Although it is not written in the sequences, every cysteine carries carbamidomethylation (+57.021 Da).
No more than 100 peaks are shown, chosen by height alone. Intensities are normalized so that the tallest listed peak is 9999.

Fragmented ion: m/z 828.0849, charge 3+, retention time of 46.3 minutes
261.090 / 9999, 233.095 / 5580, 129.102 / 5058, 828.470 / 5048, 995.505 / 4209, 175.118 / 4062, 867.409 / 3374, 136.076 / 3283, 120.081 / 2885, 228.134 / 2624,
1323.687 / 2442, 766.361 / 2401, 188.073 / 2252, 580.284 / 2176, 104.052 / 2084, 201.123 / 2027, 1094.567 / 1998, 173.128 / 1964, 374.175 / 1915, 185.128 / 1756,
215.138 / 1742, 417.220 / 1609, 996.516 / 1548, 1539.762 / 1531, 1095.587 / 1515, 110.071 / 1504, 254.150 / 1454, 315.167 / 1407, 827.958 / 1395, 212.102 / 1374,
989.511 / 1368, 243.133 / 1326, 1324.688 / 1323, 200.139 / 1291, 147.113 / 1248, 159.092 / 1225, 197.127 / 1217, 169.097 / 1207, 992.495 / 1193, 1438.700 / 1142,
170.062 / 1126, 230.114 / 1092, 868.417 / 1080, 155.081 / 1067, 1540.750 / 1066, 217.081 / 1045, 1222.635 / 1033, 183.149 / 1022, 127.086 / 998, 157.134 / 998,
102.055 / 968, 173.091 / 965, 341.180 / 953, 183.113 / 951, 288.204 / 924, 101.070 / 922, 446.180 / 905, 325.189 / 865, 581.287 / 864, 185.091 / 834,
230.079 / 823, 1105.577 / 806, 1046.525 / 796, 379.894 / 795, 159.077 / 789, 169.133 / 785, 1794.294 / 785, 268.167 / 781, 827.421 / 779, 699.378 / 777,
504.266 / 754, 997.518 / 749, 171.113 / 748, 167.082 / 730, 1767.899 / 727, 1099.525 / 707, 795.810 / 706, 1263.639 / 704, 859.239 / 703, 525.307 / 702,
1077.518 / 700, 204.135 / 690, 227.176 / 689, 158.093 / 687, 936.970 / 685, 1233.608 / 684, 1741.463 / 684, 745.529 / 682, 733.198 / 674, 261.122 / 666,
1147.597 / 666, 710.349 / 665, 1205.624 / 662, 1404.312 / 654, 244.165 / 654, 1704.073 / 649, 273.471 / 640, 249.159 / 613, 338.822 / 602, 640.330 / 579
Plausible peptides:
1. MELAASLNLTDTQVKTWYQNR (99%)
Modifications: none; Elemental formula: C108H172N30O35S; Theoretical neutral mass: 2481.2322 Da; Error: +0.3 ppm; Share of listed intensity explained: 44%; Backbone bonds with an ion: 13 of 20; Neutral mass: 2481.233 Da
Fragment matches: 261.090: b2, 233.095: a2, 995.505: y7, 175.118: y1, 867.409: y6, 136.076: Y immonium, 1323.687: y10, 766.361: y5, 580.284: y4, 104.052: M immonium, 1094.567: y8, 374.175: b3, 417.220: y3, 996.516: y7 iso1, 1539.762: y12, 315.167: internal-SLN, 212.102: internal-AAS-H2O, 1324.688: y10 iso1, 159.092: W immonium, 1438.700: y11, 230.114: internal-AAS, 868.417: y6 iso1, 1222.635: y9, 102.055: E immonium, 101.070: Q immonium, 581.287: y4 iso1, 1046.525: y18-NH3^2+, 997.518: y7 iso2, 158.093: y1-NH3

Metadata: Recorded for this sample: run type: standard. Fragmented using HCD. Sample: chemically synthesised peptides.